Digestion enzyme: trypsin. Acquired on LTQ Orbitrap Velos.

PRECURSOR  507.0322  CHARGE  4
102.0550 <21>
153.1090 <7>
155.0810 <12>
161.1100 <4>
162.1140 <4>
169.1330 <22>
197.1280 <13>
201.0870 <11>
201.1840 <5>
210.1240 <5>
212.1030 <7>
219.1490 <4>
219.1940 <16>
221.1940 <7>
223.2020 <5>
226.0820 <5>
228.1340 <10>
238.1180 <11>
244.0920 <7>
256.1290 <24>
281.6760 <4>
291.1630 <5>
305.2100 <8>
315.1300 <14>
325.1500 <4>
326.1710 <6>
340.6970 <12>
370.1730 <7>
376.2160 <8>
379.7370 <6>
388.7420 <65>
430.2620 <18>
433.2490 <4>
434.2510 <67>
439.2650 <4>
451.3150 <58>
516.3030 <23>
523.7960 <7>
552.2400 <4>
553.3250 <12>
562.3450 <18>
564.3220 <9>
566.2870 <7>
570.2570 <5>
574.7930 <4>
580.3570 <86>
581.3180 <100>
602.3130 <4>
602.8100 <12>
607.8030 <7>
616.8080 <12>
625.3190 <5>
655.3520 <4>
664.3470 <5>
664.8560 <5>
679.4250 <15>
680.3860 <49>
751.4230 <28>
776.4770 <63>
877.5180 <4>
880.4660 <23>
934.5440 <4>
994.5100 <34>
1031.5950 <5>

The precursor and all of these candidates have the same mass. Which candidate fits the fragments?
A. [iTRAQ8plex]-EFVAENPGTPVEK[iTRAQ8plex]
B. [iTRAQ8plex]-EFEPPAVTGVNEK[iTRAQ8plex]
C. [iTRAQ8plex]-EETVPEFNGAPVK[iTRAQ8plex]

A

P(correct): 0.99
Ions assigned:
* 102.0550 = immonium E
* 155.0810 = internal-PG
* 169.1330 = internal-PV-CO
* 197.1280 = internal-PV
* 201.0870 = internal-AE
* 212.1030 = internal-NP
* 226.0820 = internal-EN-H2O
* 238.1180 = internal-PGT-H2O
* 244.0920 = internal-EN
* 256.1290 = internal-PGT
* 281.6760 = y2-H2O++
* 305.2100 = intact tag
* 315.1300 = internal-AEN
* 326.1710 = internal-PVE
* 379.7370 = y4-H2O++
* 388.7420 = y4++
* 430.2620 = y5-H2O++
* 434.2510 = b1+
* 439.2650 = y5++
* 451.3150 = y1+
* 516.3030 = y7++
* 553.3250 = a2+
* 562.3450 = y2-H2O+
* 564.3220 = y8-H2O++
* 580.3570 = y2+
* 581.3180 = b2+
* 679.4250 = y3+
* 680.3860 = b3+
* 751.4230 = b4+
* 776.4770 = y4+
* 877.5180 = y5+
* 880.4660 = b5+
* 934.5440 = y6+
* 994.5100 = b6+
* 1031.5950 = y7+